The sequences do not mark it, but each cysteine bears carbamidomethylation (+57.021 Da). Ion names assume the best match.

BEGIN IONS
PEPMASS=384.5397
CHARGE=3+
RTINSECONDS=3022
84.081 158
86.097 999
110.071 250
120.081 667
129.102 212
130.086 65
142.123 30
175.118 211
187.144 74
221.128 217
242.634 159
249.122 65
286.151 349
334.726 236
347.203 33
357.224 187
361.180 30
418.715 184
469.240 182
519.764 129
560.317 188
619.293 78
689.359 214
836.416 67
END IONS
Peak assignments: 175.118 -> y1 +R, 361.180 -> y3 +GE, 560.317 -> y5 +AK, 689.359 -> y6 +E, 836.416 -> y7 +F, 418.715 -> y7 2+, 469.240 -> y8 2+ +T, 519.764 -> y9 2+ +T, 286.151 -> y2-H2O, 187.144 -> a2, 221.128 -> int(TF-CO), 249.122 -> int(TF), 84.081 -> immonium K-NH3, 86.097 -> immonium L/I, 120.081 -> immonium F
Likeliest peptide: LTTFEAKGER (confident)
Mods: none
Elemental formula: C50H82N14O17
Theoretical neutral mass: 1150.5982 Da
Mass error: -0.8 ppm
Explained intensity: 75%
Backbone bonds with an ion: 7 of 9
Protein match: Putative pre-16S rRNA nuclease (PP_4996, Q88D32)
Protein positions: 100-109
Order taken from the database: A6-K7, G8-E9

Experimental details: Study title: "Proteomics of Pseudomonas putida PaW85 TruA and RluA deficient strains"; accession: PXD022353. Organism(s): Pseudomonas putida KT2440. Conditions of this sample: strain: PaW85 (KT2440 isogenic); material: whole cells; genotype: truA deletion; medium: M9 glucose + casamino acids; time: mid-log phase. Enzyme used for proteolysis: trypsin. The measurements were made on LTQ Orbitrap XL.